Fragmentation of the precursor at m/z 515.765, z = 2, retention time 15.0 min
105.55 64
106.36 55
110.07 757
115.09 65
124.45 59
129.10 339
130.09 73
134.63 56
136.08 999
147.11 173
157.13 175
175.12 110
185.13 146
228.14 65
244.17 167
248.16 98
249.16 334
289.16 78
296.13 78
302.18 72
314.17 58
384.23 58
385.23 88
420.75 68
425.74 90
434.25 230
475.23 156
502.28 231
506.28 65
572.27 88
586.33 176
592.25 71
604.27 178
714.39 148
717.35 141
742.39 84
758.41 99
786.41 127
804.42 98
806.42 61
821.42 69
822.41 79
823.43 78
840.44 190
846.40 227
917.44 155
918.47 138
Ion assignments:
y1 +R	175.12
y2 +N	289.16
y4 +GE	475.23
y5 +E	604.27
y6 +L	717.35
y7 +E	846.40
y8 +A	917.44
b2 +IA	185.13
b3 +E	314.17
a2	157.13
Proposed peptide: IAELEGENR (confident, 99%)
Modified residues: none
Intensity explained: 20%
Bonds covered: 7 of 8
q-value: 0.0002
Protein match: Factor arrest protein 8 (FAR8, Q05040)
Order not fixed by the main ion series: G6-E7

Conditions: The sample was sourced from Saccharomyces cerevisiae. The sample: material: mitochondria; genotype: wild type; method: Orbitrap Exploris 480, DDA positive mode. Proteins were cut into peptides with trypsin. Fragmented by HCD.